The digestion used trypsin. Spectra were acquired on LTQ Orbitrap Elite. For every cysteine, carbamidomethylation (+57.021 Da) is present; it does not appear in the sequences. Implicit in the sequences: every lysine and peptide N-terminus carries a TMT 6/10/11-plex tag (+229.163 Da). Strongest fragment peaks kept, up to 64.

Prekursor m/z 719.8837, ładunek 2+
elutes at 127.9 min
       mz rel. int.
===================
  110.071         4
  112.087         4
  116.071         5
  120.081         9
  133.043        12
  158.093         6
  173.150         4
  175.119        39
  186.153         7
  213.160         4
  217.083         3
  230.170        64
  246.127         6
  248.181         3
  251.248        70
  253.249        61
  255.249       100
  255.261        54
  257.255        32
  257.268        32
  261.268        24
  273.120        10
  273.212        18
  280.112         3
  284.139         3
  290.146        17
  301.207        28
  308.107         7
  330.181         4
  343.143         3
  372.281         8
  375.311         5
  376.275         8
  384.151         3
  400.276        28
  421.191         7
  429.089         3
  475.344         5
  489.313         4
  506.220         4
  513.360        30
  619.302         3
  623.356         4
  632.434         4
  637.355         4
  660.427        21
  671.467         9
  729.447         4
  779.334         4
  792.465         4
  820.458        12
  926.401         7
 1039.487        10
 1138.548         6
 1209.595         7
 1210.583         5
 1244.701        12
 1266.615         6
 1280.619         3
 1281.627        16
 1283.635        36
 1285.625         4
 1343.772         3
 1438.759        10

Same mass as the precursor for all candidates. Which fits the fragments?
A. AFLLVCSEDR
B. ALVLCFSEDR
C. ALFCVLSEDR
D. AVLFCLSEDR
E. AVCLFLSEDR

Result: D, AVLFCLSEDR. Matched b and y ions: 5 for A, 7 for B, 7 for C, 13 for D and 9 for E.

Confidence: 0.99
Matched peaks:
y1 +R	175.12
y2 +D	290.15
y4 +SE	506.22
y5 +L	619.30
y6 +C	779.33
y7 +F	926.40
y8 +L	1039.49
y9 +V	1138.55
b1 +A	301.21
b2 +V	400.28
b3 +L	513.36
b4 +F	660.43
b5 +C	820.46
y1-NH3	158.09
y2-NH3	273.12
a1	273.21
a2	372.28
a4	632.43
a5	792.47
prec	1438.76
int(LFC)	421.19
immonium R-NH3	112.09
immonium F	120.08
immonium C(cam)	133.04
intact tag	230.17